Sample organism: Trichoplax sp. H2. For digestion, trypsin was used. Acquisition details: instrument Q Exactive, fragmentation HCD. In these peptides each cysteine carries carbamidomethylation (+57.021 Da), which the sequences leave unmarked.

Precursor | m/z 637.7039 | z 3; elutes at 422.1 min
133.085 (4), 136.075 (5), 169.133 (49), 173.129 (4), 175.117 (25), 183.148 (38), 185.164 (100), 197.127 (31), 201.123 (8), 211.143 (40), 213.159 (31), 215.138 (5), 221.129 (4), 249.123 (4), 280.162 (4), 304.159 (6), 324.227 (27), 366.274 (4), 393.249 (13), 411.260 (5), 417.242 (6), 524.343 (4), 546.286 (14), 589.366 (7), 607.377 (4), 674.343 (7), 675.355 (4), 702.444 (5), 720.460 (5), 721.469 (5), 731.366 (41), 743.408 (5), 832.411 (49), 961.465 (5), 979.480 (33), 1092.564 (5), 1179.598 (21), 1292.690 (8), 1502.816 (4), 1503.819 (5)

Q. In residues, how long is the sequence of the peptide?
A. Its length is 17 residues.

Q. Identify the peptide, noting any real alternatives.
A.
1. VIPVPLLSLFTGQELER: 99%

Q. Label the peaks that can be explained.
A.
169.133 PV-CO internal
173.129 LS-CO internal
175.117 y1
183.148 IP-CO internal
185.164 a2
197.127 PV internal
201.123 LS internal
211.143 IP internal
213.159 b2
221.129 FT-CO internal
249.123 FT internal
304.159 y2
324.227 PLL internal
411.260 PLLS internal
417.242 y3
524.343 PLLSL internal
546.286 y4
607.377 PVPLLS internal
674.343 y5
731.366 y6
832.411 y7
961.465 y8-H2O
979.480 y8
1092.564 y9
1179.598 y10
1292.690 y11
1502.816 y13
1503.819 y13 isotope

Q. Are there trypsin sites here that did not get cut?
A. No, none.

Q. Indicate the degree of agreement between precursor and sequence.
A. m/z (calc) = 637.7032; error = +1.1 ppm.